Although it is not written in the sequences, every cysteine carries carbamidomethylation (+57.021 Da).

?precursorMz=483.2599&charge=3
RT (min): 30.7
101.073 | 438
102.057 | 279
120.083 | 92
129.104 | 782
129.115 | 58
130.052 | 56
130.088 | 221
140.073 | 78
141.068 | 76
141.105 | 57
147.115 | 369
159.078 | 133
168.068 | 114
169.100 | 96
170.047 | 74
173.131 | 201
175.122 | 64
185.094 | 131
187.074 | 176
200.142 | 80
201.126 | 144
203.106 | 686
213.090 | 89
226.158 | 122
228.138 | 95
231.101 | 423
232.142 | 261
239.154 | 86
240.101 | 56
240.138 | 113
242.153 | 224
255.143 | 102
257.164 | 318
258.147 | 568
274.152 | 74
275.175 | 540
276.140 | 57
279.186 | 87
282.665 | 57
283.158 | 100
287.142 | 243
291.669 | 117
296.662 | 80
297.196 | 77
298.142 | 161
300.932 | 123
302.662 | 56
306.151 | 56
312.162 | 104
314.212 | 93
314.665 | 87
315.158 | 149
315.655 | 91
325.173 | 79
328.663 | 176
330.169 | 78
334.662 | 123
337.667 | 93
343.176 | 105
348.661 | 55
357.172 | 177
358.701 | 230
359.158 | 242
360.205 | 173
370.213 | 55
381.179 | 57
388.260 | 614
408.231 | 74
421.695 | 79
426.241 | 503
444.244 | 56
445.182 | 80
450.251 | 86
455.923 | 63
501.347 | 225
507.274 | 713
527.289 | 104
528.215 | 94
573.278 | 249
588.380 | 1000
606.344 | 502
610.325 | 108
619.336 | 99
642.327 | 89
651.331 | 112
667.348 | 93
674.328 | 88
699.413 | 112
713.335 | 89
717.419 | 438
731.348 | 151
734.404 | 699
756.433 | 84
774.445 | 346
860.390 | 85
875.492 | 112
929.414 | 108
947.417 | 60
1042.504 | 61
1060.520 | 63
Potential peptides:
1. KPAEM[+15.9949]TGESLIQK	very strong
Formula: C61H106N16O22S
Calculated monoisotopic mass: 1446.7388 Da
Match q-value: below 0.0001
Protein: 2,3-bisphosphoglycerate-independent phosphoglycerate mutase (gpmI, A0A2R7ZYQ7)
Residues the ladder does not order: K1-P2
Peaks accounted for: [(147.115, "y1"), (275.175, "y2"), (388.260, "y3"), (501.347, "y4"), (588.380, "y5"), (717.419, "y6"), (774.445, "y7"), (875.492, "y8"), (226.158, "b2"), (297.196, "b3"), (426.241, "b4"), (573.278, "b5"), (287.142, "b5 2+"), (674.328, "b6"), (337.667, "b6 2+"), (731.348, "b7"), (860.390, "b8"), (947.417, "b9"), (1060.520, "b10"), (651.331, "b12 2+"), (129.104, "y1-H2O"), (130.088, "y1-NH3"), (257.164, "y2-H2O"), (258.147, "y2-NH3"), (699.413, "y6-H2O"), (756.433, "y7-H2O"), (279.186, "b3-H2O"), (408.231, "b4-H2O"), (610.325, "b6-CH4SO"), (328.663, "b6-H2O 2+"), (667.348, "b7-CH4SO"), (713.335, "b7-H2O"), (357.172, "b7-H2O 2+"), (421.695, "b8-H2O 2+"), (929.414, "b9-H2O"), (1042.504, "b10-H2O"), (642.327, "b12-H2O 2+"), (141.068, "int. TG-H2O"), (141.105, "int. PA-CO"), (159.078, "int. TG"), (169.100, "int. PA"), (173.131, "int. SL-CO"), (187.074, "int. GE"), (201.126, "int. SL"), (242.153, "int. IQ"), (298.142, "int. PAE"), (312.162, "int. ESL-H2O"), (314.212, "int. SLI"), (330.169, "int. ESL"), (445.182, "int. PAEM[+15.9949]"), (101.073, "imm. Q"), (102.057, "imm. E")]
Probable co-eluting peptide: TEQVFQGR/2 at m/z 482.75, with y1 175.122, b2 231.101, y2 232.142, b3 359.158, y3 360.205, y4 507.274, y5 606.344, y6 734.404

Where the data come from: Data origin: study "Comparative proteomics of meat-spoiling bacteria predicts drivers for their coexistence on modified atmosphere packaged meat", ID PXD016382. Proteins were proteolysed with trypsin. Run on Q Exactive HF-X, fragmented with HCD.